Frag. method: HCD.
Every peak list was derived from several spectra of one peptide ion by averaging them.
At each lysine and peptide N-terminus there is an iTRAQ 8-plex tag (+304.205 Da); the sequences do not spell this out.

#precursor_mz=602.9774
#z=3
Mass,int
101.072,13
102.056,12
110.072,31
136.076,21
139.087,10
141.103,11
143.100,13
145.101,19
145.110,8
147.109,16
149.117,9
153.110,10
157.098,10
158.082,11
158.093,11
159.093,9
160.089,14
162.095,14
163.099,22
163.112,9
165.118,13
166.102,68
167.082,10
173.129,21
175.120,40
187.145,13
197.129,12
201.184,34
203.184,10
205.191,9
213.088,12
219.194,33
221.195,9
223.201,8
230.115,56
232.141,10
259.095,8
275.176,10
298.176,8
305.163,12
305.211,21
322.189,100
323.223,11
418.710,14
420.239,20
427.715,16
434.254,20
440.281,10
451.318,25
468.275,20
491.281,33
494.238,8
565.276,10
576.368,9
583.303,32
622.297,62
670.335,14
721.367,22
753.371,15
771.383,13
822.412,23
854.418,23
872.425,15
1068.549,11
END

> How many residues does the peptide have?
Peptide length = 14 residues.

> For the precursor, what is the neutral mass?
1805.910 Da, from (m/z − 1.00728) × 3.

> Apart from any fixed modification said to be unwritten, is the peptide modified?
No.

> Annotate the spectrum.
| m/z | ion |
|---|---|
| 175.120 | y1 |
| 322.189 | y2 |
| 494.238 | y4 |
| 565.276 | y5 |
| 622.297 | y6 |
| 721.367 | y7 |
| 822.412 | y8 |
| 468.275 | b1 |
| 583.303 | b2 |
| 670.335 | b3 |
| 771.383 | b4 |
| 872.425 | b5 |
| 158.093 | y1-NH3 |
| 305.163 | y2-NH3 |
| 753.371 | b4-H2O |
| 854.418 | b5-H2O |
| 1068.549 | b7-H2O |
| 440.281 | a1 |
| 136.076 | imm(Y) |
| 305.211 | intact tag |

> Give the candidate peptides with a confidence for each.
YDSTTLTVGAGDFR
Match confidence: 99%
Other possibilities: none found

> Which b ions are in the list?
b1, b2, b3, b4 and b5.